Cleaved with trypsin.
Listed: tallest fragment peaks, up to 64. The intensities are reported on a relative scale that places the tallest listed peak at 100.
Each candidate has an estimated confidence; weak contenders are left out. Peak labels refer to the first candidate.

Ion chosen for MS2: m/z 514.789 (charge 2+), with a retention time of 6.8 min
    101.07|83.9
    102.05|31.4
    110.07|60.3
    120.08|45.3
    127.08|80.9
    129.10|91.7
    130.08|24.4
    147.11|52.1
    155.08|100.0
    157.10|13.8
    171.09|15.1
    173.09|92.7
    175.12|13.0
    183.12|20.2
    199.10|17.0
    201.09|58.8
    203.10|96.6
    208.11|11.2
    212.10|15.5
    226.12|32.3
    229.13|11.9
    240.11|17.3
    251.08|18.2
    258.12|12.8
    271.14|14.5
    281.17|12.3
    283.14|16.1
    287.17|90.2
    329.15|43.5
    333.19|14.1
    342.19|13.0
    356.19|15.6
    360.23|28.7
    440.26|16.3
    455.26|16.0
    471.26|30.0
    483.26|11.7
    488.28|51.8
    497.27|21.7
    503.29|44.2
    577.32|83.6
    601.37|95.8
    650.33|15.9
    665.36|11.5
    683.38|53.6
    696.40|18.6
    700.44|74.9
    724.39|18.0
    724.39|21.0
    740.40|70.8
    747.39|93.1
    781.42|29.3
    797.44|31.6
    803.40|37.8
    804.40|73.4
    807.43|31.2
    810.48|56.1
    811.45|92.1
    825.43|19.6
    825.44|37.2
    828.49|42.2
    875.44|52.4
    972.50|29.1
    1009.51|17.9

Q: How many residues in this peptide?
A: 9 residues.

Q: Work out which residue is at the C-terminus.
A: The residue is lysine (K).

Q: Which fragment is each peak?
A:
y1: 147.11
y3: 360.23
y4: 488.28
y5: 601.37
y6: 700.44
y7: 828.49
b3: 329.15
y4-NH3: 471.26
a2: 173.09
IQN internal: 356.19
VIQN internal: 455.26
imm(Q): 101.07

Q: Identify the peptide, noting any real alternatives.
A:
1. AEQVIQNVK (99%)

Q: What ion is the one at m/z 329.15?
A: The ion b3 accounts for m/z 329.15: the first 3 residues (AEQ), charge 1+.

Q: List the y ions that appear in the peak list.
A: y1, y3, y4, y5, y6 and y7.